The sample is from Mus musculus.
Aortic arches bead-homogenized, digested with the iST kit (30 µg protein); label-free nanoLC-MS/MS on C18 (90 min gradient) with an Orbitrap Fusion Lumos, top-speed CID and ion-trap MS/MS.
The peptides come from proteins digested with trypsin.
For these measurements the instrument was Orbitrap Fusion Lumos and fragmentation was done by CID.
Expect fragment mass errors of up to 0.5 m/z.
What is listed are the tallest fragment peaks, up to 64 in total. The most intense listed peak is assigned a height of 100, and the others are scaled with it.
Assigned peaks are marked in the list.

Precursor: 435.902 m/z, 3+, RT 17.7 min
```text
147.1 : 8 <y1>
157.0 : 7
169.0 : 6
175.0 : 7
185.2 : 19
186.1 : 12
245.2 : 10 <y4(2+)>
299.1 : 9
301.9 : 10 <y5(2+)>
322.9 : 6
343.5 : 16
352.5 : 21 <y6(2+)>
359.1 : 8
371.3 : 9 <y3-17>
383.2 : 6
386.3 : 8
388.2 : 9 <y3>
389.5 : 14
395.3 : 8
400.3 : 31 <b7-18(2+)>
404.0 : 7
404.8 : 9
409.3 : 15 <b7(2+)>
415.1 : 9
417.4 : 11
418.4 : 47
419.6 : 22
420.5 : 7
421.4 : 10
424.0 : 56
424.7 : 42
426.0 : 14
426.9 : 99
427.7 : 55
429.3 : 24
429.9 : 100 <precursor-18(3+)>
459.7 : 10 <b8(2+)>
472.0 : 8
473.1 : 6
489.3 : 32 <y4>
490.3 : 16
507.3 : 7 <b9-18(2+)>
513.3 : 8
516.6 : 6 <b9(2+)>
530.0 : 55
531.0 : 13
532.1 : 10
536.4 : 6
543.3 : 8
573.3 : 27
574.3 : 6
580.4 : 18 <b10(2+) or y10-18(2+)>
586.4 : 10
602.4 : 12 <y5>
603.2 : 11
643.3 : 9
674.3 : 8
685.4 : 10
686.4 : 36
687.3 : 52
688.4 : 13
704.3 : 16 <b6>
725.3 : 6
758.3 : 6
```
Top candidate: KTDEETLTLQK
Estimated confidence: 95%
Mods: none | Chemical formula: C55H96N14O22 | Species: Mus musculus | Residues whose order the peaks leave open: K1-E5